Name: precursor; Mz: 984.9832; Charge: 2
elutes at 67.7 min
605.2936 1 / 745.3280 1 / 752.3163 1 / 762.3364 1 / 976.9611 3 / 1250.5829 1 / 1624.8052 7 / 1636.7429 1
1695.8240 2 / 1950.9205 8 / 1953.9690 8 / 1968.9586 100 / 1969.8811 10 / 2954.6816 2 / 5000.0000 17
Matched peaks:
* 1624.81 = y(14)
* 1695.82 = y(15) +A
* 762.34 = b(13)(2+)
* 1636.74 = b(14) +L
* 1968.96 = prec
Top candidate: C(cam)IAPAHLQDC(cam)IDELVSK
Reliability: 90%
PTMs: carbamidomethylation on C1 and carbamidomethylation on C10
Elemental formula: C83H137N23O28S2
Error: +3.7 ppm
Matched intensity: 68%
Backbone bonds with an ion: 4 of 16
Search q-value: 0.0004
Order not fixed by the main ion series: C1-I2, P4-E13, V15-K17

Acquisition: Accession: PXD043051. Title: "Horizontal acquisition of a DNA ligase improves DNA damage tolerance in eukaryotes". Taxonomy: Adineta vaga. Recorded for this sample: material: whole animal soluble protein extract. For digestion, trypsin was used. MS used: timsTOF Pro.